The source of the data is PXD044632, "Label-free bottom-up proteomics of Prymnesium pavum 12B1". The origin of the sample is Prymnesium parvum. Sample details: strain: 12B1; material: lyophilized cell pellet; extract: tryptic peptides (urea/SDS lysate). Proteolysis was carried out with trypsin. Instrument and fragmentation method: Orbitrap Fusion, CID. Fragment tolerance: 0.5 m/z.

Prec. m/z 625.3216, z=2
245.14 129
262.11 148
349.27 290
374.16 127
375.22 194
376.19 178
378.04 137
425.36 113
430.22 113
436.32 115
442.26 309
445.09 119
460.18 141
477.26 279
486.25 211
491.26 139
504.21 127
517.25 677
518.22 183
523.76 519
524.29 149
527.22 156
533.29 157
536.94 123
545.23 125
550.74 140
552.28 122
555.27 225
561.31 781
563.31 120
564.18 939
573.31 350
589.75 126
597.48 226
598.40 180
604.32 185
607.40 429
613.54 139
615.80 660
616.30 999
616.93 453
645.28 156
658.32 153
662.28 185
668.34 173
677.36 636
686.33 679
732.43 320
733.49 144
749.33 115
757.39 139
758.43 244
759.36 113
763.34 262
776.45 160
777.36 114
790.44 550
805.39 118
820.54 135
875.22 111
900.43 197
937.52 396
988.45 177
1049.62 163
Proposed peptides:
- AGPSFLLSTNDK | 99%
PTMs: none
Theoretical neutral mass: 1248.6350 Da
Precursor mass error: -5.1 ppm
Bonds covered: 8 of 11
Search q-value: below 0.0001
Source protein: Serine/threonine-protein phosphatase 2A 55 kDa regulatory subunit B (AB1Y20_015080, A0AB34K0D0)
Location: 90-101
Observed mass: 1248.629 Da
Fragment assignments:
616.30 precursor-H2O(2+)
564.18 y5
561.31 y10(2+)
686.33 b7
677.36 y6
790.44 y7
937.52 y8
573.31 b6
442.26 b5-H2O
477.26 y4
555.27 b6-H2O
376.19 y3
988.45 b10
668.34 b7-H2O
262.11 y2
460.18 b5
245.14 y2-NH3